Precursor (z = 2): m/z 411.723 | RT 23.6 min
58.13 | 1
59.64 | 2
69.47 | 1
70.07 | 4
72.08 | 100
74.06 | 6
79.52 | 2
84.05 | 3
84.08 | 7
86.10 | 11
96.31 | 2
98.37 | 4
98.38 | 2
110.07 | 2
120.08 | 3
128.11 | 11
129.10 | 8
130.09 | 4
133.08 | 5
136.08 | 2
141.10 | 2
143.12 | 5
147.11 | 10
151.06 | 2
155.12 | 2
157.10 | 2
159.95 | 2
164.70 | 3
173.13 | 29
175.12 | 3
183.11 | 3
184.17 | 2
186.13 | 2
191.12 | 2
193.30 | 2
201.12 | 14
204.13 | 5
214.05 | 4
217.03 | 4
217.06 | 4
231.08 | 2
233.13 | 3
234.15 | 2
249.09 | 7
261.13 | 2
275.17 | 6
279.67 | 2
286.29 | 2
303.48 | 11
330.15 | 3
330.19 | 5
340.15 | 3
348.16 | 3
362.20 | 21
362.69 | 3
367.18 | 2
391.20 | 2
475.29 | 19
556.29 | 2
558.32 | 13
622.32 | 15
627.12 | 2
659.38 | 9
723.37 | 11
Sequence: VTM[Oxidation]LSAGK 99%
Mods: oxidation on M3; Formula: C34H63N9O12S; Matched intensity: 73%; Cleavages seen: 7 of 7; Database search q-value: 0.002; Measured neutral mass: 821.431 Da; Order not fixed by the main ion series: none
What each peak is:
58.13 | 1 [n/a]
59.64 | 2 [n/a]
69.47 | 1 [n/a]
70.07 | 4 [n/a]
72.08 | 100 [immonium V]
74.06 | 6 [immonium T]
79.52 | 2 [n/a]
84.05 | 3 [n/a]
84.08 | 7 [immonium K-NH3]
86.10 | 11 [immonium L/I]
96.31 | 2 [n/a]
98.37 | 4 [n/a]
98.38 | 2 [n/a]
110.07 | 2 [n/a]
120.08 | 3 [n/a]
128.11 | 11 [n/a]
129.10 | 8 [y1-H2O]
130.09 | 4 [y1-NH3]
133.08 | 5 [n/a]
136.08 | 2 [n/a]
141.10 | 2 [n/a]
143.12 | 5 [n/a]
147.11 | 10 [y1]
151.06 | 2 [n/a]
155.12 | 2 [n/a]
157.10 | 2 [n/a]
159.95 | 2 [n/a]
164.70 | 3 [n/a]
173.13 | 29 [a2]
175.12 | 3 [n/a]
183.11 | 3 [b2-H2O]
184.17 | 2 [n/a]
186.13 | 2 [y2-H2O]
191.12 | 2 [n/a]
193.30 | 2 [n/a]
201.12 | 14 [b2]
204.13 | 5 [y2]
214.05 | 4 [n/a]
217.03 | 4 [n/a]
217.06 | 4 [n/a]
231.08 | 2 [TM[Oxidation]-H2O internal]
233.13 | 3 [M[Oxidation]L-CO internal]
234.15 | 2 [n/a]
249.09 | 7 [TM[Oxidation] internal]
261.13 | 2 [M[Oxidation]L internal]
275.17 | 6 [y3]
279.67 | 2 [n/a]
286.29 | 2 [n/a]
303.48 | 11 [n/a]
330.15 | 3 [b3-H2O]
330.19 | 5 [n/a]
340.15 | 3 [n/a]
348.16 | 3 [b3]
362.20 | 21 [y4]
362.69 | 3 [n/a]
367.18 | 2 [n/a]
391.20 | 2 [n/a]
475.29 | 19 [y5]
556.29 | 2 [n/a]
558.32 | 13 [y6-CH4SO]
622.32 | 15 [y6]
627.12 | 2 [n/a]
659.38 | 9 [y7-CH4SO]
723.37 | 11 [y7]

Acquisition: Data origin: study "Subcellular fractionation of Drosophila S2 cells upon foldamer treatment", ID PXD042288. Origin (species): Drosophila melanogaster. Protease: trypsin. Acquisition details: instrument Q Exactive HF, fragmentation HCD.